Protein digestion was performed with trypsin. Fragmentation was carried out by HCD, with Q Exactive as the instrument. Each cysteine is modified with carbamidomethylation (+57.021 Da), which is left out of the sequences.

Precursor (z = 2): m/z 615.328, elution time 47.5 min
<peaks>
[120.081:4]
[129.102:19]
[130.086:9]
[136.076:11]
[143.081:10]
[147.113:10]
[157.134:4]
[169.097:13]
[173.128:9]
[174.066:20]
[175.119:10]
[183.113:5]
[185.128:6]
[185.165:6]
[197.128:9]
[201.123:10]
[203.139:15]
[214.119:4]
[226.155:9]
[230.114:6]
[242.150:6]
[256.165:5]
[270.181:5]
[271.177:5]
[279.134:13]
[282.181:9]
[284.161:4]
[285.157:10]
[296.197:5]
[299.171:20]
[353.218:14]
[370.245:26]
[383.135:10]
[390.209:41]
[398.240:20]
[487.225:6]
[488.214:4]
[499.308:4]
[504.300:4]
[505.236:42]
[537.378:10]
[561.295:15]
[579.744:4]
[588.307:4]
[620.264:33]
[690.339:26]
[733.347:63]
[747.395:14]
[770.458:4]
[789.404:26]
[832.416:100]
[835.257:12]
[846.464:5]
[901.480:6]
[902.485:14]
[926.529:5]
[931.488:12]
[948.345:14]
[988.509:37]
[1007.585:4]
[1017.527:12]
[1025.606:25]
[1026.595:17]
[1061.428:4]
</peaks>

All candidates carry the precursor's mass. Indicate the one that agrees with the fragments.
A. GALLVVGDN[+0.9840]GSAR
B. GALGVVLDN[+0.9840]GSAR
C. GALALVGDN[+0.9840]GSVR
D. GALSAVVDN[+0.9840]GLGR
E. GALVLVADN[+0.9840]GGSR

B, sequence GALGVVLDN[+0.9840]GSAR. In terms of matched b and y ions, the counts are 6 for A, 11 for B, 3 for C, 4 for D and 3 for E.

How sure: 0.99
Fragment annotation: y1+ +R (175.119); y4+ +GSA (390.209); y5+ +N[+0.9840] (505.236); y6+ +D (620.264); y7+ +L (733.347); y8+ +V (832.416); y9+ +V (931.488); y10+ +G (988.509); b3+ +GAL (242.150); b4+ +G (299.171); b5+ +V (398.240); y5-H2O+ (487.225); y5-NH3+ (488.214); a4+ (271.177); a5+ (370.245); internal-AL-CO (157.134); internal-AL (185.128); internal-GVV (256.165); internal-LGV (270.181)